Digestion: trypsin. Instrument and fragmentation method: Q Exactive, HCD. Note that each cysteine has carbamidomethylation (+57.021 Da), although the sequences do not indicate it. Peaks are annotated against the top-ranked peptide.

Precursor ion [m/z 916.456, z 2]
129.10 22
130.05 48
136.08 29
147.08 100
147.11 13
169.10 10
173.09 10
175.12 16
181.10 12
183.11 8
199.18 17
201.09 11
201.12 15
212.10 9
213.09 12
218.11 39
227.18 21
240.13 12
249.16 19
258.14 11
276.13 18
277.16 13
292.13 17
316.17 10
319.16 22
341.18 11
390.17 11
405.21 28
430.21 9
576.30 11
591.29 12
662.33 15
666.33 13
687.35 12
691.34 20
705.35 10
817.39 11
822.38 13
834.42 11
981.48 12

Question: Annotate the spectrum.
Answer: 147.08 [y1]; 130.05 [y1-NH3]; 218.11 [y2]; 136.08 [imm(Y)]; 405.21 [b3]; 319.16 [y3]; 249.16 [a2]; 276.13 [internal QF]; 292.13 [internal YQ]; 201.12 [internal VT]; 666.33 [b5]; 277.16 [b2]; 981.48 [b8]; 591.29 [internal PAFFQ]; 240.13 [internal TGV-H2O]; 390.17 [internal QFN]; 817.39 [b7-NH3]; 576.30 [y6]; 258.14 [internal TGV]; 834.42 [b7]; 201.09 [y2-NH3]; 169.10 [internal PA]; 316.17 [internal PAF]; 173.09 [internal TA]; 212.10 [internal NP]; 430.21 [internal FNPA]; 183.11 [internal VT-H2O]

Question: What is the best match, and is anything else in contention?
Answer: LYQFNPAFFQTGVTAQ
Posterior probability: 0.99

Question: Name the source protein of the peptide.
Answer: Eukaryotic translation initiation factor 3 subunit K (A0A674HB30), residues 53 to 68; number of other genes with the same peptide: 2.

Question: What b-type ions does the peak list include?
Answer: b2, b3, b5, b7 and b8.

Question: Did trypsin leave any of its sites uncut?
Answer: Missed sites: 0.